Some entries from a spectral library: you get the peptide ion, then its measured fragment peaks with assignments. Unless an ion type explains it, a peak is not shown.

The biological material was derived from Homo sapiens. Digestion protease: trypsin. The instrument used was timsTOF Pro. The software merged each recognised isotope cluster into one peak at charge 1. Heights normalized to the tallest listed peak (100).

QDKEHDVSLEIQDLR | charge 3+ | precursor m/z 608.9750
242.150   4 internal-IQ, 244.091   5 b2, 288.201   14 y2, 368.156   7 b6-H2O++, 368.644   8 b6-NH3++
377.159   8 b6++, 403.230   18 y3, 417.691   12 b7-H2O++, 531.292   62 y4, 627.339   7 y5-NH3
638.809   8 b11-H2O++, 644.372   73 y5, 736.286   10 b6-NH3, 753.320   4 b6, 755.407   9 y6-H2O
773.420   68 y6, 791.427   5 y13++, 835.373   18 b7-NH3, 852.378   6 b7, 886.500   29 y7
921.403   28 b8-H2O, 939.417   5 b8, 973.536   48 y8, 1034.492   24 b9-H2O, 1052.511   4 b9
1164.525   37 b10-NH3, 1181.550   27 b10, 1294.623   12 b11, 1519.711   19 b13-H2O, 1696.862   10 y14
1824.918   100 parent
Posterior probability: 0.99

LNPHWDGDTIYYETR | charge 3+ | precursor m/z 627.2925
276.163   9 y2, 293.114   4 internal-YE, 405.207   9 y3, 551.238   2 y4-NH3, 568.273   46 y4
648.328   2 b5, 708.276   6 internal-PHWDGD, 731.336   100 y5, 778.345   8 y12++, 844.424   8 y6
935.415   4 b8, 1018.433   12 b9-H2O, 1036.447   29 b9, 1149.537   12 b10, 1652.751   7 y13
Posterior probability: 0.99

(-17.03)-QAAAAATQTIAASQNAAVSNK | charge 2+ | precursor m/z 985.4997
325.152   28 b4, 348.188   23 y3, 396.187   61 b5, 444.248   9 internal-TQTI, 447.256   29 y4
518.290   23 y5, 550.267   26 b7-H2O, 568.272   38 b7, 589.329   21 y6, 678.320   16 b8-H2O
696.332   10 b8, 778.902   11 y16-H2O++, 779.376   32 b9-H2O, 797.375   15 b9, 892.464   39 b10-H2O
893.450   19 b10-NH3, 918.472   15 y9, 964.461   30 b11-NH3, 989.498   15 y10, 1034.533   11 b12-H2O
1060.541   100 y11, 1156.611   9 y12-NH3, 1173.632   19 y12
Posterior probability: 0.99